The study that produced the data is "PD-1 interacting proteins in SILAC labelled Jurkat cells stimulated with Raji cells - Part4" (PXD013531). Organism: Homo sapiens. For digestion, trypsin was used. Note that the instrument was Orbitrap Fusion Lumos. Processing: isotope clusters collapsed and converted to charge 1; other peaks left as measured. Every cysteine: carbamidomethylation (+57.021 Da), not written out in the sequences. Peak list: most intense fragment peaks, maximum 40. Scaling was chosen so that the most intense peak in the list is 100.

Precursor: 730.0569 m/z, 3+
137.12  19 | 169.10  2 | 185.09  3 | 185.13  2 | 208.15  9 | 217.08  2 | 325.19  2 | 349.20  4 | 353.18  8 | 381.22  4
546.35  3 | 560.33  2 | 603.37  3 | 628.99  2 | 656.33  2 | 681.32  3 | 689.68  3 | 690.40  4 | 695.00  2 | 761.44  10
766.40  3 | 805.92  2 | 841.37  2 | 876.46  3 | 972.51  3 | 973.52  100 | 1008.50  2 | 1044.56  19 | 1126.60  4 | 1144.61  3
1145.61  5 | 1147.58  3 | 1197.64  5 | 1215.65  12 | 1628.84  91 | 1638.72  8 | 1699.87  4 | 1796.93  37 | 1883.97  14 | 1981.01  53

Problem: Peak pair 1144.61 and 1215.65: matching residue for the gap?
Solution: Peak-to-peak difference 71.04; matches alanine (A), residue mass 71.04.

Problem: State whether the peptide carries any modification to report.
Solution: Modified: yes (a heavy SILAC label on K2, a heavy SILAC label on K21 and a heavy SILAC label on R22).

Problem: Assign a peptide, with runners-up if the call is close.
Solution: AK[Label:13C(6)15N(2)]PSPAPPSTTTAPDASGPQK[Label:13C(6)15N(2)]R[Label:13C(6)15N(4)] - 98%

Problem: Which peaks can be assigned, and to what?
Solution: 185.13 is y(1) | 546.35 is y(4) | 603.37 is y(5) | 690.40 is y(6) | 761.44 is y(7) | 381.22 is y(7)(2+) | 876.46 is y(8) | 973.52 is y(9) | 1044.56 is y(10) | 1145.61 is y(11) | 766.40 is y(15)(2+) | 1628.84 is y(16) | 1699.87 is y(17) | 1796.93 is y(18) | 1883.97 is y(19) | 1981.01 is y(20) | 208.15 is b(2) | 560.33 is b(6) | 1144.61 is b(12) | 1215.65 is b(13) | 805.92 is y(16)-18(2+) | 1126.60 is b(12)-18 | 1197.64 is b(13)-18 | 169.10 is int(PA) | 185.09 is int(PS) | 353.18 is int(PSPA)

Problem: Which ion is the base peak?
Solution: The identity of the m/z 973.52 peak is y(9): the last 9 residues (PDASGPQKR), charge 1+.